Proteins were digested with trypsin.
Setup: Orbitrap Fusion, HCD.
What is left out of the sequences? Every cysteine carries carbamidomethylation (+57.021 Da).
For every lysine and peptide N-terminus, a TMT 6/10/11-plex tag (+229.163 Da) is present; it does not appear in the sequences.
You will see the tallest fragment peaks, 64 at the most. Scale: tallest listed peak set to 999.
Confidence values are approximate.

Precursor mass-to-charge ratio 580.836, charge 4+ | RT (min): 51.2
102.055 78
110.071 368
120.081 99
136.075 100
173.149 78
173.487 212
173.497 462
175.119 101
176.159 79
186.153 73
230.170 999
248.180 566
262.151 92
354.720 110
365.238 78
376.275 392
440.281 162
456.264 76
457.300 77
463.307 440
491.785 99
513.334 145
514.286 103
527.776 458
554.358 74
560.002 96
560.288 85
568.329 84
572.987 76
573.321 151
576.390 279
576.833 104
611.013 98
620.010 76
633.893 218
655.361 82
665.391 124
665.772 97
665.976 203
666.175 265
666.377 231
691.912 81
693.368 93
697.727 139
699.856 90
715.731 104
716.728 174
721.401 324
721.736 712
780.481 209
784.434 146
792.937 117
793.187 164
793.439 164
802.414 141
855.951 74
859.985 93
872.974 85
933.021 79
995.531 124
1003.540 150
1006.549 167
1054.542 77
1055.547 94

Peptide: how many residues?
A total of 15 residues.

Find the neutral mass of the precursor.
The value is 2319.315 Da, the product of (m/z − 1.00728) and 4.

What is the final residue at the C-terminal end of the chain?
That is lysine (K).

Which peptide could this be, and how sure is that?
ARPQAGEDKEGFLSK
Match probability: 0.99

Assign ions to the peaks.
102.055 [immonium E]; 120.081 [immonium F]; 230.170 [tag ion]; 376.275 [y1]; 440.281 [b2-NH3]; 463.307 [y2]; 514.286 [b10^3+]; 527.776 [b8^2+]; 554.358 [b3]; 576.390 [y3]; 620.010 [b13^3+]; 633.893 [y7^2+]; 665.391 [b4-NH3]; 780.481 [y5]; 784.434 [y10^2+]; 872.974 [b12^2+]; 1054.542 [b8]; 1055.547 [b8 M+1]

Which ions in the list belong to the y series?
y1, y2, y3, y5, y7 and y10.

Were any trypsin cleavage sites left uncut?
1 (after K9).

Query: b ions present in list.
b3, b8, b10, b12 and b13.

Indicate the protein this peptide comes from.
DnaJ heat shock protein family (Hsp40) member A3 (DNAJA3, A0A8D0VLW7), residues 514 to 528; the same sequence is also encoded elsewhere (other genes: 1).